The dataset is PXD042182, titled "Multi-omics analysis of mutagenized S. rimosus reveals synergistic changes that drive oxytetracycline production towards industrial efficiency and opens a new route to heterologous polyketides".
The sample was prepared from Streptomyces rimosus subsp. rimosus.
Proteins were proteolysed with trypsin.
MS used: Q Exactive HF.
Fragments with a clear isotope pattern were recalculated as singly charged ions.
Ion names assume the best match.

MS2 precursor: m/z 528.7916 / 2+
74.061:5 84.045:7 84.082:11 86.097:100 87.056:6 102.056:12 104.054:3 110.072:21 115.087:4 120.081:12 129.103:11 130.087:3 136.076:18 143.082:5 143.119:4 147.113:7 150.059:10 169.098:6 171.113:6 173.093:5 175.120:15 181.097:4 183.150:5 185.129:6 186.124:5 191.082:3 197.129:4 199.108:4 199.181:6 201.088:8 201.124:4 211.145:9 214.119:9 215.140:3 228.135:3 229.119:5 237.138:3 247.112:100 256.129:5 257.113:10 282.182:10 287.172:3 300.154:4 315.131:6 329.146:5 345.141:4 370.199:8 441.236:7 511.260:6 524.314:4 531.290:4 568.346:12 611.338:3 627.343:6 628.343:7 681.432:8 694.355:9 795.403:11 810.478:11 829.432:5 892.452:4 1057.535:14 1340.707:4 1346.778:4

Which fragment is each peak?
84.05,Imm-E-H2O
84.08,Imm-K-NH3
86.10,Imm-L/I
102.06,Imm-E
104.05,Imm-M
150.06,y1
169.10,internal-PA
185.13,internal-AL
228.14,b5++
247.11,y2
256.13,internal-ASP
282.18,internal-PAL
287.17,b3
524.31,internal-PALLE
568.35,b6
681.43,b7
810.48,b8

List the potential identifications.
1. KASPALLEPM | 0.99

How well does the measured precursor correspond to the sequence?
The expected m/z is 528.7915, making the error +0.1 ppm.